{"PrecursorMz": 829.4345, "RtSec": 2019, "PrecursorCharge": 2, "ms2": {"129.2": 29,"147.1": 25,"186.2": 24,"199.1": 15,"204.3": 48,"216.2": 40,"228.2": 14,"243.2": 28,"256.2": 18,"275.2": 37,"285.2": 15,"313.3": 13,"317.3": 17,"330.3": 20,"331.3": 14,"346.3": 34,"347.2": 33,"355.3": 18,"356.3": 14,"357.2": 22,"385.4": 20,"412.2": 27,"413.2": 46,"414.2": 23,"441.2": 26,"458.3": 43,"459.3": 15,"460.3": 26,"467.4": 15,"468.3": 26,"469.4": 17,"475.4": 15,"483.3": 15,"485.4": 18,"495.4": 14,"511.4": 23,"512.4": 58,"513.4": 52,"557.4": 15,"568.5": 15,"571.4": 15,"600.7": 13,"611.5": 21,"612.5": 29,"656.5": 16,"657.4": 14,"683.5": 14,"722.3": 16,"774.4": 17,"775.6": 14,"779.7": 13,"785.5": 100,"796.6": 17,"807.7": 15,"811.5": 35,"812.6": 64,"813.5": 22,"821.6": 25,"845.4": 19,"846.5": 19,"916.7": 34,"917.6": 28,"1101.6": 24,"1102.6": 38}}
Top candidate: TNNQVK[Carbamidomethyl]AASNLNAAGK
Match confidence: 90%
Modified residues: carbamidomethylation on K6
Error: +0.1 ppm
Backbone bonds with an ion: 12 of 15
Stretches of unproven order: T1-N2, S9-L11
Peak assignments: 147.1: y1 | 204.3: y2 | 275.2: y3 | 346.3: y4 | 460.3: y5 | 774.4: y8 | 845.4: y9 | 916.7: y10 | 1101.6: y11 | 216.2: b2 | 330.3: b3 | 458.3: b4 | 557.4: b5 | 813.5: b7 | 129.2: y1-H2O | 186.2: y2-H2O | 199.1: b2-NH3 | 441.2: b4-NH3 | 785.5: a7 | 459.3: b4 iso1

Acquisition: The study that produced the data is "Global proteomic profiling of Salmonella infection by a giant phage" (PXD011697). The sample was prepared from Salmonella phage SPN3US. Conditions of this sample: material: cells; medium: M9CA medium with glucose. Cleavage enzyme: trypsin. Measured on Orbitrap Fusion Lumos. MS2 resolution: low (0.5 m/z tolerance).